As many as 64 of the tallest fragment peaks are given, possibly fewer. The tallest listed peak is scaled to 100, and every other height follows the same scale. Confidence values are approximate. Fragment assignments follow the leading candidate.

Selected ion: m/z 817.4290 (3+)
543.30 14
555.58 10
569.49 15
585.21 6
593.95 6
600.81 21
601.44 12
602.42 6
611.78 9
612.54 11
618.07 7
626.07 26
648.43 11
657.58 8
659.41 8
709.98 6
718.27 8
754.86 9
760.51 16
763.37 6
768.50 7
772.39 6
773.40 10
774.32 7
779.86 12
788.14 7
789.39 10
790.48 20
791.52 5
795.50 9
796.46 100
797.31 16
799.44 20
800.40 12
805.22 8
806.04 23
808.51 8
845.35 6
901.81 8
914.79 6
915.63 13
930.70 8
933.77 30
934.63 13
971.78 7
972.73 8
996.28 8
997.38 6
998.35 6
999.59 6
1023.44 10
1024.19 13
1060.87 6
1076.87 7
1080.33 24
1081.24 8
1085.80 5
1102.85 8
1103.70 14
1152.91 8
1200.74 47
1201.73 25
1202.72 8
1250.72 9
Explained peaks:
569.49  b12^2
626.07  b13^2
657.58  y12^2
754.86  y14^2 or y22-H2O^3
789.39  y7
933.77  y18^2
996.28  b20^2
1060.87  b21^2
1076.87  y21^2
1103.70  y10
1152.91  b23^2
1200.74  y11
1201.73  y11 M+1
1250.72  b13
Putative peptide: IGQGTKPGM[+15.9949]GGHLPGEKVTEEIAK
Conf.: strong
Molecular formula: C105H176N30O35S | Calculated mass: 2449.2635 Da | Precursor error: +0.7 ppm | Explained intensity: 27% | Backbone bonds with an ion: 9 of 23 | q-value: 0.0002 | Source protein: Oxidative stress glutamate synthase (CD630_08280, Q18A21) | Protein's organism: Clostridioides difficile | Neutral mass: 2449.265 Da

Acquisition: This sample is of Clostridioides difficile 630 origin. Sample details: strain: 630Δerm; material: cells; extract: cytosolic protein fraction; medium: brain heart infusion (BHI) complex medium; time: late exponential phase; internal standard: 15N-labelled cells grown on 15N-CDCM. Digestion enzyme: trypsin. Note that the data were acquired on LTQ Orbitrap Velos with CID fragmentation. Fragment tolerance: 0.5 m/z.